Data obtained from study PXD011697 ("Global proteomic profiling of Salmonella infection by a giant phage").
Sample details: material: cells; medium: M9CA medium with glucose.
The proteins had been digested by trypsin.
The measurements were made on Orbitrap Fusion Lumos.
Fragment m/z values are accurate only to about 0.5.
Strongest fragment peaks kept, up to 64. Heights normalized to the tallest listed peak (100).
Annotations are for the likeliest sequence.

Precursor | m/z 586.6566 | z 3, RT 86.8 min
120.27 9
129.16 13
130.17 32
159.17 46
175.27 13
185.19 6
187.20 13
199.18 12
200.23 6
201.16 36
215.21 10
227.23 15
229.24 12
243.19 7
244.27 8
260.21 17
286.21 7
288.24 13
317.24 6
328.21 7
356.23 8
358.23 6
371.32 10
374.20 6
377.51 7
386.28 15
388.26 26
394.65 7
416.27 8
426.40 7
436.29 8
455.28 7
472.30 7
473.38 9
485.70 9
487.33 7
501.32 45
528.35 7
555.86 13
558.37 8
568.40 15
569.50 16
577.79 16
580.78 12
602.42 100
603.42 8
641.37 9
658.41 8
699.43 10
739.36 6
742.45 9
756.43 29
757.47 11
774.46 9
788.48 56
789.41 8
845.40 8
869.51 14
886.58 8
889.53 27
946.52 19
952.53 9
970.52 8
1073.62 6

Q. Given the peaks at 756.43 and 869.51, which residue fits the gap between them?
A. The two peaks differ by 113.08; this matches leucine or isoleucine (L/I), residue mass 113.08.

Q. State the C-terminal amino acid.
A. R, arginine.

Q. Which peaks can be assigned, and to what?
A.
* 175.27 = y1 +R
* 388.26 = y3 +NV
* 501.32 = y4 +L
* 602.42 = y5 +T
* 788.48 = y6 +W
* 889.53 = y7 +T
* 229.24 = b2 +DL
* 472.30 = b4 +DK
* 699.43 = b6 +NL
* 756.43 = b7 +G
* 869.51 = b8 +L
* 970.52 = b9 +T
* 485.70 = b9^2
* 371.32 = y3-17
* 436.29 = y7-18^2
* 455.28 = b4-17
* 568.40 = b5-18
* 739.36 = b7-17
* 426.40 = b8-18^2
* 952.53 = b9-18
* 201.16 = a2
* 558.37 = a5
* 580.78 = prec-18^3
* 159.17 = immonium W
* 603.42 = y5 iso1
* 757.47 = b7 iso1
* 789.41 = y6 iso1

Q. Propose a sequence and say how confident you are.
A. DLDKNLGLTWTLNVR
Reliability: high

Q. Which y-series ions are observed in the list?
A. y1, y3, y4, y5, y6 and y7.

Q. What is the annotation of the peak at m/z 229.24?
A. The ion observed at m/z 229.24 is b2. It represents the first 2 residues (DL), charge 1+.

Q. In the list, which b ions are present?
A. b2, b4, b6, b7, b8 and b9.

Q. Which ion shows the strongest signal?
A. The signal at m/z 602.42 corresponds to y5, namely the last 5 residues (TLNVR), charge 1+.